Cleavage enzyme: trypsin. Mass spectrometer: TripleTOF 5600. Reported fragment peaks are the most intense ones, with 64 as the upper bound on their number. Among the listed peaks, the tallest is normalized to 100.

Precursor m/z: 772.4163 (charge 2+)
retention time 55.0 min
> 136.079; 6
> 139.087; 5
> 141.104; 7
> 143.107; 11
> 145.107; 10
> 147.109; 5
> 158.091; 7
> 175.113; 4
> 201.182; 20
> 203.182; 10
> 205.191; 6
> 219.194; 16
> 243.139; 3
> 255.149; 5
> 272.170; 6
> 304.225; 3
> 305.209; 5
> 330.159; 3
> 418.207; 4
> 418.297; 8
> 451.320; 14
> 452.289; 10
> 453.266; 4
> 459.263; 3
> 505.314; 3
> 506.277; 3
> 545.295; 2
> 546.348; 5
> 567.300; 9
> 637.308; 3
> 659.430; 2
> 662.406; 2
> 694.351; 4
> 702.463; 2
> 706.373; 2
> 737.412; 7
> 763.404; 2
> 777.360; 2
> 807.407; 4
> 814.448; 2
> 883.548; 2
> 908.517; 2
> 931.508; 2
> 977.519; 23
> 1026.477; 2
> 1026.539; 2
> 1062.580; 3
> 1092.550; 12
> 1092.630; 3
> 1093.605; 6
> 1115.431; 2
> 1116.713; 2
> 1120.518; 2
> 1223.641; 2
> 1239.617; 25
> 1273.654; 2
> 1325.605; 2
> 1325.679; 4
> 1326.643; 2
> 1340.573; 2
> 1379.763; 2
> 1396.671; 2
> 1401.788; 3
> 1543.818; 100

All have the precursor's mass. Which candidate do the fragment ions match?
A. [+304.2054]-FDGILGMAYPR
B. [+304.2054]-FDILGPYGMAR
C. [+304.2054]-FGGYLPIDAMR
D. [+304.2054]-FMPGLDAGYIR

It is A, [+304.2054]-FDGILGMAYPR.

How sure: very strong
Interpreted peaks: 136.079 -> imm Y; 158.091 -> y1-NH3; 255.149 -> y2-NH3; 272.170 -> y2; 305.209 -> tag ion; 418.207 -> y3-NH3; 452.289 -> b1; 506.277 -> y4; 567.300 -> b2; 637.308 -> y5; 737.412 -> b4; 763.404 -> prec-H2O++; 807.407 -> y7; 977.519 -> y9; 1092.550 -> y10; 1543.818 -> prec